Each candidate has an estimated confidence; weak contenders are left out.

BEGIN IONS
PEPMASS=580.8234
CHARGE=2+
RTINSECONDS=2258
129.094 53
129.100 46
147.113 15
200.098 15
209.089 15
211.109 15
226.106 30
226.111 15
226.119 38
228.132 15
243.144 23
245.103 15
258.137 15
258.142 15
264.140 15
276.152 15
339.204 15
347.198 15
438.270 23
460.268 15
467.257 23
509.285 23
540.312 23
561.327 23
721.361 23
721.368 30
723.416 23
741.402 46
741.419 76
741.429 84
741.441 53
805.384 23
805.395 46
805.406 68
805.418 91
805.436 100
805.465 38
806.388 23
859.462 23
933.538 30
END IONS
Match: LNKPM[Oxidation]TLAEK - confident
Precursor error: +4.4 ppm
Explained intensity: 26%
Bond coverage: 7 of 9
From protein: Aconitate hydratase, mitochondrial (CHLRE_01g042750v5, A0A2K3E7I5)
Residues: 90-99
Order not shown by the fragments: L1-N2, P4-M5
Peaks accounted for: y7 = 805.418, y7-CH4SO = 741.419, y8++ = 467.257, y5 = 561.327, y1 = 147.113, b2-NH3 = 211.109, b2 = 228.132, y2-H2O = 258.142, y2 = 276.152, b3-NH3 = 339.204, y3 = 347.198, y4 = 460.268

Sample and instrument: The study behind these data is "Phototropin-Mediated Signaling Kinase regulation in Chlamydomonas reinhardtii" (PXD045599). The sample was taken from Chlamydomonas reinhardtii. Peptides were produced with trypsin as the protease. Note that the instrument was TripleTOF 5600.